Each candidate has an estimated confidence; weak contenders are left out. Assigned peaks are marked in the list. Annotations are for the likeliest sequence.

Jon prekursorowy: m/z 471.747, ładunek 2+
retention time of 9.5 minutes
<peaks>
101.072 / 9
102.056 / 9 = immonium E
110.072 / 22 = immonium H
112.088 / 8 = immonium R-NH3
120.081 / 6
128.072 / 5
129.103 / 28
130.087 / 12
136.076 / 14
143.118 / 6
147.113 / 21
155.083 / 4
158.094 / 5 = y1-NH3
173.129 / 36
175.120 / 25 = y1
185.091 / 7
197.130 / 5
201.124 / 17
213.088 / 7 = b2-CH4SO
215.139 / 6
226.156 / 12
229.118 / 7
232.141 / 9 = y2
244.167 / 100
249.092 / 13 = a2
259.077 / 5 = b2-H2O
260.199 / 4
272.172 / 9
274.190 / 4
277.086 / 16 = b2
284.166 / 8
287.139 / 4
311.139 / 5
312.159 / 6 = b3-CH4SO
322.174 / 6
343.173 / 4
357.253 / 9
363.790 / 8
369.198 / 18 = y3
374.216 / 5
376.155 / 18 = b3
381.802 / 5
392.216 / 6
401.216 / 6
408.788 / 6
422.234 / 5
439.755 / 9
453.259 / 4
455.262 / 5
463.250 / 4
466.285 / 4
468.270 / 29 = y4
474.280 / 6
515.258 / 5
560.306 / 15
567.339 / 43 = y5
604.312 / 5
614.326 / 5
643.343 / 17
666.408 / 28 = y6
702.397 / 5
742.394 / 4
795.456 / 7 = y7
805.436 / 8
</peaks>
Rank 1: M(+15.99)EVVVHGR
Estimated probability: 0.99
Calculated mass: 941.4753 Da
Matched intensity: 36%
Taxon: Homo sapiens
Neutral mass: 941.479 Da

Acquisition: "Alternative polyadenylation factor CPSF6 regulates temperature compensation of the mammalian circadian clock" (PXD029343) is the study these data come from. The biological material was derived from Homo sapiens. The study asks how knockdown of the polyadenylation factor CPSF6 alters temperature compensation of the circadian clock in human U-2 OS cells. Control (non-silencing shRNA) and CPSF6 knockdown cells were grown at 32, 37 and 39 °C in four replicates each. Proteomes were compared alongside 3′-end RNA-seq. The sample: strain: U-2 OS; material: cells. Enzyme used for proteolysis: trypsin. Tandem mass spectra were obtained on Q Exactive HF by means of HCD fragmentation.